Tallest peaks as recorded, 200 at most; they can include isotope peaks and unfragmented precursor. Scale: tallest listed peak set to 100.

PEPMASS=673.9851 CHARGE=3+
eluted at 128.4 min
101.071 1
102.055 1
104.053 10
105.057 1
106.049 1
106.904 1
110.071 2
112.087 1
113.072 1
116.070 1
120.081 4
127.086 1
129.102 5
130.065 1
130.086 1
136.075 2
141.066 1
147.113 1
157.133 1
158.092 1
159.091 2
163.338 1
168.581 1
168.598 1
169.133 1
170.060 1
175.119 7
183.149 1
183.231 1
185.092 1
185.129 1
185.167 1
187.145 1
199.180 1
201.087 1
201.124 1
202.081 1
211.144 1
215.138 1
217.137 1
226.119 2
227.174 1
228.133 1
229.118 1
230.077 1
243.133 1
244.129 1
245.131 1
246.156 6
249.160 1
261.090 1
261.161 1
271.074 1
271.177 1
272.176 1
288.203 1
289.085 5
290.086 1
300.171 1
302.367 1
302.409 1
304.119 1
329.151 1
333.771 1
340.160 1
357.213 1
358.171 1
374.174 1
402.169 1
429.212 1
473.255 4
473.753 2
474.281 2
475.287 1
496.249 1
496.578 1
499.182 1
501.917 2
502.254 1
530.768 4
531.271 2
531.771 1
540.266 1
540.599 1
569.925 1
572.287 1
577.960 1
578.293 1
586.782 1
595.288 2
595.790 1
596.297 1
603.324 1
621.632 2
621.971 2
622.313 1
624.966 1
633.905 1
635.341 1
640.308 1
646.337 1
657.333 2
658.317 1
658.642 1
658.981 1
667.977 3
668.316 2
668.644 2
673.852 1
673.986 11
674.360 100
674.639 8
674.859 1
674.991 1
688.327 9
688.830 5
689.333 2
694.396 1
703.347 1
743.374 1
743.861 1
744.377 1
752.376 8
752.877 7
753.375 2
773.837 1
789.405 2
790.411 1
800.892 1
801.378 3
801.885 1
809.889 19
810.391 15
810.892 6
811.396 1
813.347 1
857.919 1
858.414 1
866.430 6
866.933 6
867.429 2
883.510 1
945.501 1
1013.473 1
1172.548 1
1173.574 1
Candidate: [Formyl]-EMIDKWEDRWEWLR
Confidence in the match: 80%
Lower-ranked matches: anything else 20%
Neutral mass: 2018.933 Da
Peak labels: 102.055 immonium E, 104.053 immonium M, 105.057 immonium M isotope, 112.087 immonium R-NH3, 158.092 y1-NH3, 159.091 immonium W, 175.119 y1, 201.124 int ID-CO, 217.137 int MI-CO, 229.118 int ID, 244.129 int DK, 245.131 int MI, 261.090 a2, 271.074 b2-H2O, 271.177 y2-NH3, 272.176 int WL-CO, 288.203 y2, 289.085 b2, 290.086 b2 isotope, 300.171 int WL, 357.213 int IDK, 374.174 a3, 402.169 b3, 429.212 int EWL, 473.255 y6++, 473.753 y6++ isotope, 474.281 y3, 475.287 y3 isotope, 499.182 b4-H2O, 530.768 y7++, 531.271 y7++ isotope, 531.771 y7++ 2nd isotope, 540.266 y11+++, 540.599 y11+++ isotope, 577.960 y12+++, 578.293 y12+++ isotope, 586.782 y8-NH3++, 595.288 y8++, 595.790 y8++ isotope, 596.297 y8++ 2nd isotope, 603.324 y4, 621.632 y13+++, 621.971 y13+++ isotope, 622.313 y13+++ 2nd isotope, 658.317 int RWEW, 667.977 precursor-H2O+++, 668.316 precursor-H2O+++ isotope, 668.644 precursor-H2O+++ 2nd isotope, 673.986 precursor+++, 688.327 y9++, 688.830 y9++ isotope, 689.333 y9++ 2nd isotope, 743.374 y10-H2O++, 743.861 y10-NH3++, 752.376 y10++, 752.877 y10++ isotope, 753.375 y10++ 2nd isotope, 773.837 b11++, 789.405 y5, 790.411 y5 isotope, 800.892 y11-H2O++, 801.378 y11-NH3++, 801.885 y11-NH3++ isotope, 809.889 y11++, 810.391 y11++ isotope, 810.892 y11++ 2nd isotope, 811.396 y11++ 3rd isotope, 857.919 y12-NH3++, 858.414 y12-NH3++ isotope, 866.430 y12++, 866.933 y12++ isotope, 867.429 y12++ 2nd isotope, 945.501 y6, 1172.548 y8-NH3

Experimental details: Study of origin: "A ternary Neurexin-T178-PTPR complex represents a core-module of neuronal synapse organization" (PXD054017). The study covers Mus musculus and Rattus norvegicus. Conditions of this sample: material: brain membrane fraction; treatment: none (input membranes); method: Q Exactive HF-X, HCD top25. The proteins underwent trypsin digestion. Fragmented by HCD.